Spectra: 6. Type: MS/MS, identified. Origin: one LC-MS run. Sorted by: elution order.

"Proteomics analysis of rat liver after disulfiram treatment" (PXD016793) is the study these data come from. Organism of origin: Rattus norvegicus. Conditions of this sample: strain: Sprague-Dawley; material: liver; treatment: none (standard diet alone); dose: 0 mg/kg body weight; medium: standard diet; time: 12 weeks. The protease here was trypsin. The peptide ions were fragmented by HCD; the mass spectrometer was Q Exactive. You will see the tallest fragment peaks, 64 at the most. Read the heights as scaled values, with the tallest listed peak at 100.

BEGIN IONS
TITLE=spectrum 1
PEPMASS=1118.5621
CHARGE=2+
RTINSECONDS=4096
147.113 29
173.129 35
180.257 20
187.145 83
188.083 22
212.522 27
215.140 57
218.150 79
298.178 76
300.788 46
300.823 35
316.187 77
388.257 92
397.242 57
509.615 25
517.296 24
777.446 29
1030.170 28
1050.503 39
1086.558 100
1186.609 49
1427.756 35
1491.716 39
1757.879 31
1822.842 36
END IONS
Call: TITVSQDEGVRPSTTM(ox)EGLAK
Chance of being right: 90%
Bond coverage: 7 of 20; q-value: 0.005
What each peak is: 147.113 y1, 187.145 a2, 215.140 b2, 218.150 y2, 298.178 b3-H2O, 316.187 b3, 388.257 y4, 397.242 b4-H2O, 517.296 y5, 1050.503 y10, 1086.558 prec-CH4SO++, 1186.609 b11, 1427.756 y14-CH4SO, 1757.879 y17-CH4SO

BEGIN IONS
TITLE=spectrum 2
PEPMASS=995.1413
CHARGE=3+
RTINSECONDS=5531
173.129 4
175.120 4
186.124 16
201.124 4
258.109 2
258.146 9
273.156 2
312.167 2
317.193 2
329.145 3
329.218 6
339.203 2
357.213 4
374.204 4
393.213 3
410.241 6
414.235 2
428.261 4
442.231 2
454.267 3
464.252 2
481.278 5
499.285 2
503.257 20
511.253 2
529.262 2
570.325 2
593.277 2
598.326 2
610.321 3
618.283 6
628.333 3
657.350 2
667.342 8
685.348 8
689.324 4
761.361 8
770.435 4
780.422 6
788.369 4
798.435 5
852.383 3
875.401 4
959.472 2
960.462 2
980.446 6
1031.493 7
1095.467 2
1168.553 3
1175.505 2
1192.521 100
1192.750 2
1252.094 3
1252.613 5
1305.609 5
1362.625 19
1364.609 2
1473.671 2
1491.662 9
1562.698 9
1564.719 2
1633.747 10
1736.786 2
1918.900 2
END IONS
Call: TSGKPIAATM(ox)C(cam)IGPEGDLHGVSPGEC(cam)AVR
Chance of being right: 90%
Bond coverage: 7 of 28; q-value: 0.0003
What each peak is: 175.120 y1, 374.204 b4, 414.235 b9++, 788.369 y7, 875.401 y8, 1031.493 y10, 1168.553 y11, 1305.609 y25++, 1564.719 y15-H2O
Probable second peptide in the scan: SLGVAAEGIPDQYADGEAAR/2 at m/z 995.48, with 201.124 b2, 258.146 b3, 317.193 y3, 357.213 b4, 499.285 b6, 503.257 y5, 618.283 y6, 628.333 b7, 685.348 b8, 689.324 y7, 798.435 b9, 852.383 y8, 980.446 y9, 1095.467 y10, 1192.521 y11, 1362.625 y13, 1491.662 y14, 1562.698 y15, 1633.747 y16

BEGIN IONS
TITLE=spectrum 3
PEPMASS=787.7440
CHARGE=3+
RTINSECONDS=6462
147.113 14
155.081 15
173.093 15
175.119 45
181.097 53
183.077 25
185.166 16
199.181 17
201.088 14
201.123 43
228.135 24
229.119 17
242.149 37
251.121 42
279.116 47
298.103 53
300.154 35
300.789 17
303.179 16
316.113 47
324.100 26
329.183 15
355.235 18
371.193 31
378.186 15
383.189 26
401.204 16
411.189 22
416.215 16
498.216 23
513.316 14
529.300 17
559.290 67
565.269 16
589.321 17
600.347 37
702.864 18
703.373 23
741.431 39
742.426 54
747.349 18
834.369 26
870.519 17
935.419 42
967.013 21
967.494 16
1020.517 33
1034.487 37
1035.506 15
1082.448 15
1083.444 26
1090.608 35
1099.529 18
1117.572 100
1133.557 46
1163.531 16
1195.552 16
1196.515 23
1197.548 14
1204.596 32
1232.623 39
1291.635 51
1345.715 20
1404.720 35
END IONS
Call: EADISSIQILSSPPAHDSPQLR
Chance of being right: 99%
Bond coverage: 11 of 21; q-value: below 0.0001; Protein: Protein phosphatase 6, regulatory subunit 1 (Ppp6r1, A0ABK0LTU6); Taxon: Rattus norvegicus
What each peak is: 173.093 a2, 175.119 y1, 183.077 b2-H2O, 201.088 b2, 298.103 b3-H2O, 300.154 int(ADI), 316.113 b3, 329.183 int(SIQ), 355.235 int(IQI), 411.189 b4-H2O, 416.215 int(SSIQ), 498.216 b5-H2O, 513.316 y4, 559.290 y10++, 600.347 y5, 702.864 y13++, 967.013 y18++, 1020.517 y9, 1117.572 y10, 1204.596 y11, 1291.635 y12, 1404.720 y13
Probable second peptide in the scan: YC(cam)QLENAHLVVVTSWEEQR/3 at m/z 787.71, with 303.179 y2, 324.100 b2, 834.369 y6, 935.419 y7, 1034.487 y8, 1133.557 y9, 1232.623 y10, 1345.715 y11

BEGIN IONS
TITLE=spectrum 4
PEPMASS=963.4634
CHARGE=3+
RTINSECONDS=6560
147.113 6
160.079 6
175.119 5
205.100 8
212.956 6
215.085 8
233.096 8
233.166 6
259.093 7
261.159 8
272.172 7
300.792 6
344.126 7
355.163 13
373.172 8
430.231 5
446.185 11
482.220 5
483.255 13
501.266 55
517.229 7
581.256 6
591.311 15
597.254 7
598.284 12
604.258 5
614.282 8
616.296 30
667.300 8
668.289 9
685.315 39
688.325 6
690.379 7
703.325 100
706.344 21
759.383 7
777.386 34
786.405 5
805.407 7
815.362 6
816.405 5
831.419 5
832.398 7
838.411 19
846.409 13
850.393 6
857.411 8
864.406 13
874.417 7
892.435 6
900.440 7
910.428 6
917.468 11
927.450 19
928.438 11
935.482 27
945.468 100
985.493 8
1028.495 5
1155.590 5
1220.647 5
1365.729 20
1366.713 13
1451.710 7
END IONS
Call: MTEEQTLVM(ox)YSGHPLGLFPSSSHAPR
Chance of being right: 90%
Bond coverage: 7 of 25; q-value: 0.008; Protein: Urocanate hydratase (Uroc1, D3ZIC2); Taxon: Rattus norvegicus
What each peak is: 175.119 y1, 205.100 a2, 215.085 b2-H2O, 233.096 b2, 272.172 y2, 344.126 b3-H2O, 815.362 b7-H2O, 838.411 y8, 985.493 y9, 1155.590 y11, 1365.729 y13

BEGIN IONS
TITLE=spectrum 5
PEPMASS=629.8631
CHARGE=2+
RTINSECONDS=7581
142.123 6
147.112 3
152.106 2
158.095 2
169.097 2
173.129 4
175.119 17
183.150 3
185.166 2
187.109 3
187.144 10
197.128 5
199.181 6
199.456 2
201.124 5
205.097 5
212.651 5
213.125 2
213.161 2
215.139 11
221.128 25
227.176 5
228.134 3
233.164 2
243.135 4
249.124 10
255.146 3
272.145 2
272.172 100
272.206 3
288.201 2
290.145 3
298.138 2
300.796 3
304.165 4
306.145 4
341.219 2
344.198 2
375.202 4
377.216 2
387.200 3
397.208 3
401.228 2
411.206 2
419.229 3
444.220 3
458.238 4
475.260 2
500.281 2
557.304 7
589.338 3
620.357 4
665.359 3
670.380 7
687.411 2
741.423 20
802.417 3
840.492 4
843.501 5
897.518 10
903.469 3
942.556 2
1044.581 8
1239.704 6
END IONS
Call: LTFGVAILGDPR
Chance of being right: 99%
Bond coverage: 10 of 11; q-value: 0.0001; Protein: ATP binding cassette subfamily A member 6 (Abca6, M0R890); Taxon: Rattus norvegicus
What each peak is: 158.095 y1-NH3, 175.119 y1, 187.144 a2, 197.128 b2-H2O, 199.181 int(IL-CO), 205.097 int(FG), 215.139 b2, 227.176 int(IL), 228.134 int(GVA), 255.146 y2-NH3, 272.172 y2, 304.165 int(FGV), 306.145 int(TFG), 341.219 int(GVAI), 344.198 b3-H2O, 375.202 int(FGVA), 387.200 y3, 419.229 b4, 444.220 y4, 500.281 b5-H2O, 557.304 y5, 589.338 b6, 670.380 y6, 741.423 y7, 840.492 y8, 897.518 y9, 1044.581 y10
Probable second peptide in the scan: TFVSITPAEVGVLVGKDR/3 at m/z 630.03, with 249.124 b2, 290.145 y2, 475.260 y4, 687.411 y6, 843.501 y8, 1239.704 y12

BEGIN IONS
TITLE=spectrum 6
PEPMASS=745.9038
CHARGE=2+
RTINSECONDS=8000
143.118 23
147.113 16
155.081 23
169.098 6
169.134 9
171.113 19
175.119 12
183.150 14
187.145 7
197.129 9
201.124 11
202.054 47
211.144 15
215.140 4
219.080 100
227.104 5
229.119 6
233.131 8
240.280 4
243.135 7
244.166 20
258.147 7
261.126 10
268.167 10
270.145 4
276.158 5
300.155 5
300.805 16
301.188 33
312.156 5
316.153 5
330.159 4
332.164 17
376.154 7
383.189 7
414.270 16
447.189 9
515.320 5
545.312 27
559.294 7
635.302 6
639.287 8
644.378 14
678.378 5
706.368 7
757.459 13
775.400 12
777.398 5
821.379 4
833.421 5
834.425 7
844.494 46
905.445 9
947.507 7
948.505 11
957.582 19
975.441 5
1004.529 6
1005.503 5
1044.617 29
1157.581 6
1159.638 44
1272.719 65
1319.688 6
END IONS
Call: AM(ox)LDSLSLVMLGPK
Chance of being right: 99%
Bond coverage: 12 of 13; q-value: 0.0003
What each peak is: 143.118 int(LG-CO), 147.113 y1, 155.081 b2-CH4SO, 171.113 int(LG), 201.124 int(SL), 219.080 b2, 229.119 int(LD), 233.131 int(M(ox)L-CO), 244.166 y2, 261.126 int(M(ox)L), 268.167 b3-CH4SO, 301.188 y3, 332.164 b3, 376.154 int(M(ox)LD), 414.270 y4, 447.189 b4, 545.312 y5, 644.378 y6, 757.459 y7, 844.494 y8, 957.582 y9, 1044.617 y10, 1159.638 y11, 1272.719 y12